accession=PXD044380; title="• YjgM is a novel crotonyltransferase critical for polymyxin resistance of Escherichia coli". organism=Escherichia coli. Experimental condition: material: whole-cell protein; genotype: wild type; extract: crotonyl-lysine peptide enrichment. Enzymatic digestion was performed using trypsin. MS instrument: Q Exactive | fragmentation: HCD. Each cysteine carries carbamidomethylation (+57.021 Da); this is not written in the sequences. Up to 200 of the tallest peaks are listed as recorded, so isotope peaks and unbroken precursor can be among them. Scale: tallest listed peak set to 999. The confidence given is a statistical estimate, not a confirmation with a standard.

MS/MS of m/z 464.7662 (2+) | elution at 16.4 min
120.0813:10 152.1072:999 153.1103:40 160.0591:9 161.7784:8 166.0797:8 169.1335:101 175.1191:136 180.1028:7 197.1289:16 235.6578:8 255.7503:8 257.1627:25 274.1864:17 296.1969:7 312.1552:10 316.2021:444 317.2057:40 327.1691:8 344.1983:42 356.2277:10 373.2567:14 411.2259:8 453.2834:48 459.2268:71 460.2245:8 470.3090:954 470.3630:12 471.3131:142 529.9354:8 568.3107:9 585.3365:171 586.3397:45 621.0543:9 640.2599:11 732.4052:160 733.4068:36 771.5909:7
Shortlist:
- K[Crotonyl]FDPVVR 99%
Modifications: crotonylation on K1
Formula: C44H69N11O11
Calculated mass: 927.5178 Da
Error: +0.0 ppm
Matched intensity: 69%
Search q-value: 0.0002
Protein match: Large ribosomal subunit protein bL33 (rpmG, P0A7P1)
Position in protein: 38-44
Precursor neutral mass: 927.518 Da
Order taken from the database: none
Ion assignments:
120.0813,imm. F
169.1335,a1
175.1191,y1
197.1289,int PV
235.6578,y4^2
257.1627,y2-17
274.1864,y2
296.1969,int PVV
312.1552,int DPV
316.2021,a2
317.2057,a2+i
327.1691,b2-17
344.1983,b2
356.2277,y3-17
373.2567,y3
411.2259,int DPVV
453.2834,y4-17
459.2268,b3
470.3090,y4
471.3131,y4+i
568.3107,y5-17
585.3365,y5
586.3397,y5+i
732.4052,y6
733.4068,y6+i